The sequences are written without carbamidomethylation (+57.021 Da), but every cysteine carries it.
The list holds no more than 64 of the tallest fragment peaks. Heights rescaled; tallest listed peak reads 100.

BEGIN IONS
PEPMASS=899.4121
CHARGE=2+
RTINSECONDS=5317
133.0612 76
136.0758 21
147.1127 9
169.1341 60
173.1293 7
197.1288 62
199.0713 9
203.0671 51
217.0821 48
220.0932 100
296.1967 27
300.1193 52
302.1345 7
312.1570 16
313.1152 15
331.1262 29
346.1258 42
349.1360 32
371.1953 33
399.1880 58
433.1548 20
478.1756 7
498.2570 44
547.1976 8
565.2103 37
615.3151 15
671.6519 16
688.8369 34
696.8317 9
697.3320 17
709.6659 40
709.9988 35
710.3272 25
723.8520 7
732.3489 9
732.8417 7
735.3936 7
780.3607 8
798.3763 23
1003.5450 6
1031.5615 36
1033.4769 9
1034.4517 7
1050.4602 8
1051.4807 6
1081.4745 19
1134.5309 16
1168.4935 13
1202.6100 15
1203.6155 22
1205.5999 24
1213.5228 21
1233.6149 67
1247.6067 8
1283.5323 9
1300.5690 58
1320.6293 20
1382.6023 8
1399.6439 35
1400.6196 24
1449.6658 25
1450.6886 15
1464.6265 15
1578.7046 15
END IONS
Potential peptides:
  SDPVVSYRETVSEESN - 0.99
Mods: none
Chemical formula: C74H116N20O32
Share of listed intensity explained: 70%
Bonds covered: 13 of 15
Protein's organism: Homo sapiens
Precursor neutral mass: 1796.810 Da
Order not fixed by the main ion series: S1-D2, R8-E9
Explained peaks: 133.0612 (y1), 136.0758 (imm. Y), 169.1341 (PV-CO internal), 197.1288 (PV internal), 199.0713 (SE-H2O internal), 203.0671 (b2), 217.0821 (SE internal), 220.0932 (y2), 296.1967 (PVV internal), 300.1193 (b3), 312.1570 (DPV internal), 331.1262 (y3-H2O), 346.1258 (SEE internal), 349.1360 (y3), 371.1953 (a4), 399.1880 (b4), 433.1548 (SEES internal), 478.1756 (y4), 498.2570 (b5), 547.1976 (y5-H2O), 565.2103 (y5), 798.3763 (y14++), 1033.4769 (b9), 1050.4602 (y9), 1134.5309 (b10), 1213.5228 (y10), 1233.6149 (b11), 1283.5323 (y11-NH3), 1300.5690 (y11), 1320.6293 (b12), 1382.6023 (y12-NH3), 1399.6439 (y12), 1449.6658 (b13), 1578.7046 (b14)

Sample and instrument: Taxon: Homo sapiens. Sample details: material: colorectal tissue, microdissected cells (FFPE); clinical group: cancer. The technique used to fragment the peptides was HCD.